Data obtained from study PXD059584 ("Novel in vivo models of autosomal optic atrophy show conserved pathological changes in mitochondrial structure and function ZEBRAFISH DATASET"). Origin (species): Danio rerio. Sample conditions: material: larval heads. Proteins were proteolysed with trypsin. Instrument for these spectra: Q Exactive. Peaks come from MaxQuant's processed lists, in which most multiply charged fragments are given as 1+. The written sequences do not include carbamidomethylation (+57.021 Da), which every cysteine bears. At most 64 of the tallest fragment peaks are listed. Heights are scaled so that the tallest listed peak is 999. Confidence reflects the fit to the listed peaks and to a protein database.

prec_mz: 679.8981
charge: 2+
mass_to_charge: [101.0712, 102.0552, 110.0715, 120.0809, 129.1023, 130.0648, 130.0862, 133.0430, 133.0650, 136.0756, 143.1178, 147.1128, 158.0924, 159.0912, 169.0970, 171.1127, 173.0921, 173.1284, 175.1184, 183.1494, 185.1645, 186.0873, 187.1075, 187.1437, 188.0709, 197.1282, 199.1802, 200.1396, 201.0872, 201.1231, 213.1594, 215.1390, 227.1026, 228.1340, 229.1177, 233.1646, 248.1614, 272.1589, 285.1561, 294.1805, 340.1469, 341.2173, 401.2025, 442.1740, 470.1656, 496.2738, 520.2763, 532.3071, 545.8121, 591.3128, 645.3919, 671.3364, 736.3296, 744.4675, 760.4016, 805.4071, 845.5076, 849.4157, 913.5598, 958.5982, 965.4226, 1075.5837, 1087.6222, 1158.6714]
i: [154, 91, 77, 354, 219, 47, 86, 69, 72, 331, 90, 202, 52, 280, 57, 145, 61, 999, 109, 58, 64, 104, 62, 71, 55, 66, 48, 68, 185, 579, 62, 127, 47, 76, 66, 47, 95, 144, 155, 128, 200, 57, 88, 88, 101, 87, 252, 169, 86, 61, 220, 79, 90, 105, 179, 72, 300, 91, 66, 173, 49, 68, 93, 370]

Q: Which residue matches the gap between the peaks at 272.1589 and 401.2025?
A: A gap of 129.0436 fits glutamate (E), residue mass 129.0426.

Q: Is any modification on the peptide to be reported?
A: The answer is no.

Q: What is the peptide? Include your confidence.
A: TVAELTVLGNITK
Assignment confidence: 99%

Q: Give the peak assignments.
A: 147.1128 is y1 | 248.1614 is y2 | 532.3071 is y5 | 645.3919 is y6 | 744.4675 is y7 | 845.5076 is y8 | 958.5982 is y9 | 1158.6714 is y11 | 201.1231 is b2 | 272.1589 is b3 | 401.2025 is b4 | 129.1023 is y1-H2O | 130.0862 is y1-NH3 | 496.2738 is b5-H2O | 173.1284 is a2 | 143.1178 is int VA-CO | 171.1127 is int VA | 173.0921 is int AE-CO | 185.1645 is int VL-CO | 187.1437 is int LT-CO | 197.1282 is int LT-H2O | 200.1396 is int NI-CO | 201.0872 is int AE | 213.1594 is int VL | 215.1390 is int LT | 228.1340 is int NI | 285.1561 is int LGN | 102.0552 is Imm-E

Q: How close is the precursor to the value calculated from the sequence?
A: Taking 679.8981 as the calculated m/z, the error equals 0.0 ppm.

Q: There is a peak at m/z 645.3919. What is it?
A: That peak, m/z 645.3919, is y6: the last 6 residues (LGNITK), charge 1+.

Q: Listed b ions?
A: b2, b3 and b4.

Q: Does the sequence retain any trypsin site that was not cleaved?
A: No.